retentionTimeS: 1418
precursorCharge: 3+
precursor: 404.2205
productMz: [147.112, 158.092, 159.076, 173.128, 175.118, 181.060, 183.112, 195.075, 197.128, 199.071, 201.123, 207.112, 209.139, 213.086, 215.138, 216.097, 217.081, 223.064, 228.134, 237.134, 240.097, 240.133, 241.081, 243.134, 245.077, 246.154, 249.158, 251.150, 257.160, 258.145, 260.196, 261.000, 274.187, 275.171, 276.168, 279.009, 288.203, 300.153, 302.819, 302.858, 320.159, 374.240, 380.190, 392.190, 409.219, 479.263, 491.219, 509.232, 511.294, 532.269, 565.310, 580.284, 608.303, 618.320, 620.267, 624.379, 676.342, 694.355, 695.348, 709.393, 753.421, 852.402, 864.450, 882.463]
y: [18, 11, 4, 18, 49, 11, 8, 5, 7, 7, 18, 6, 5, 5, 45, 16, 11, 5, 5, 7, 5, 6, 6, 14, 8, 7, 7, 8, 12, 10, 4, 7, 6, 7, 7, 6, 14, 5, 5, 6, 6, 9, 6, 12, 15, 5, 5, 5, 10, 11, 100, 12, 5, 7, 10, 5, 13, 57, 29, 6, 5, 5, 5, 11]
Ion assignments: [(147.112, "y_1"), (173.128, "a_2"), (183.112, "b_2-H2O"), (201.123, "b_2"), (257.160, "y_2-H2O"), (258.145, "y_2-NH3"), (275.171, "y_2"), (374.240, "y_3"), (511.294, "y_4"), (624.379, "y_5"), (753.421, "y_6"), (864.450, "y_7-H2O"), (882.463, "y_7")]
Ranking:
  LSQEELHVQK, secure, 99%
Modifications: none
Chemical formula: C52H87N15O18
Matched intensity: 18%
Bond coverage: 8 of 9
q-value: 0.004
From protein: tRNA (uracil-5-)-methyltransferase homolog B (TRMT2B, Q96GJ1)
Residues: 250-259
Taxon: Homo sapiens
Observed mass: 1209.640 Da
Residues the ladder does not order: L1-S2

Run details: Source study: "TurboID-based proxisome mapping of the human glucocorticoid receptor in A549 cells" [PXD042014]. The analysed material came from Homo sapiens. Sample details: strain: A549; material: cells; extract: streptavidin pull-down of biotinylated proteins. The enzyme used for digestion was trypsin. The measurements used Q Exactive HF as the mass spectrometer and HCD for fragmentation.